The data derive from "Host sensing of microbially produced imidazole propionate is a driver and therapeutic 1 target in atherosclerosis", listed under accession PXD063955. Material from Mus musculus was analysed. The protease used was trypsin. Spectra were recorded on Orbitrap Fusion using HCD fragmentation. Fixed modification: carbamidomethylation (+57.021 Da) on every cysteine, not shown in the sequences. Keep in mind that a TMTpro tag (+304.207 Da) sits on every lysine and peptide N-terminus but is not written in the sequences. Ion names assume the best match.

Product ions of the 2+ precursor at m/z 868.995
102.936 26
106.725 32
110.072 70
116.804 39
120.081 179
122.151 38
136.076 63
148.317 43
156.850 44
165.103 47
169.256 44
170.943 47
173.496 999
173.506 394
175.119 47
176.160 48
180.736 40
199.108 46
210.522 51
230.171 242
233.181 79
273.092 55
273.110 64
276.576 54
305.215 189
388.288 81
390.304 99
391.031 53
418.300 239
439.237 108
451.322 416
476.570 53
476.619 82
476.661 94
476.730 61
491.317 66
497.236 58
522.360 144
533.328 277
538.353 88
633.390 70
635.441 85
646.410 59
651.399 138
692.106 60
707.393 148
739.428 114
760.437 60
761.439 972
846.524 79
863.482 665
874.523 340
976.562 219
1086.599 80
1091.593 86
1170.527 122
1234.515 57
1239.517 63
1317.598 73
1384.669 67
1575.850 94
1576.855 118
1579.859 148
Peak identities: 451.322 -> y1, 522.360 -> y2, 651.399 -> y3, 863.482 -> y5, 976.562 -> y6, 1091.593 -> y7, 418.300 -> b1, 533.328 -> b2, 646.410 -> b3, 761.439 -> b4, 874.523 -> b5, 1086.599 -> b7, 633.390 -> y3-H2O, 390.304 -> a1, 846.524 -> a5, 305.215 -> intact tag
Candidate sequences:
1) LDLDIPDEAK | 0.90
Molecular formula: C65[13C]14H131N13[15N]4O25
Calculated mass: 1735.9853 Da
Bond coverage: 8 of 9
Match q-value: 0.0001
Taxon: Mus musculus
Residues the ladder does not order: P6-D7